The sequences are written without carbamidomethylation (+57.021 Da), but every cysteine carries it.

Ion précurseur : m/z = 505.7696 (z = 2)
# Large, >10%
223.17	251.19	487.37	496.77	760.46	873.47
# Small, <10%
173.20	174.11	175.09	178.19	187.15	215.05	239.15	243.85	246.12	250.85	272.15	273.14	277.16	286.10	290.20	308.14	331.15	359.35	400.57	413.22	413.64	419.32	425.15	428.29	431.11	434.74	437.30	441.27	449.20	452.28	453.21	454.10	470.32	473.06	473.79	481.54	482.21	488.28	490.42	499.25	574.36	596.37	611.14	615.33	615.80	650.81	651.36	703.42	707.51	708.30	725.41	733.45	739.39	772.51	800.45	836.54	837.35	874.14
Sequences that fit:
  HLGEASLQR - 98%
Mods: none | Mass error: -5.8 ppm | Explained intensity: 65% | Bond coverage: 4 of 8 | Protein match: Phosphomannomutase (AB1Y20_019618, A0AB34JSZ5) | Protein positions: 89-97 | Organism: Prymnesium parvum | Residues whose order the peaks leave open: A5-R9
Fragment matches: 760.46 y7; 496.77 p-H2O++; 251.19 b2; 223.17 a2; 873.47 y8; 574.36 y5; 290.20 b3-H2O; 437.30 b4; 286.10 y2-NH3; 703.42 y6

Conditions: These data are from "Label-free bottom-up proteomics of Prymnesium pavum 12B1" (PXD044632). organism=Prymnesium parvum. Sample conditions: strain: 12B1; material: lyophilized cell pellet; extract: tryptic peptides (urea/SDS lysate). Enzyme: trypsin. Run on Orbitrap Fusion, fragmented with CID. MS2 resolution: low (0.5 m/z tolerance).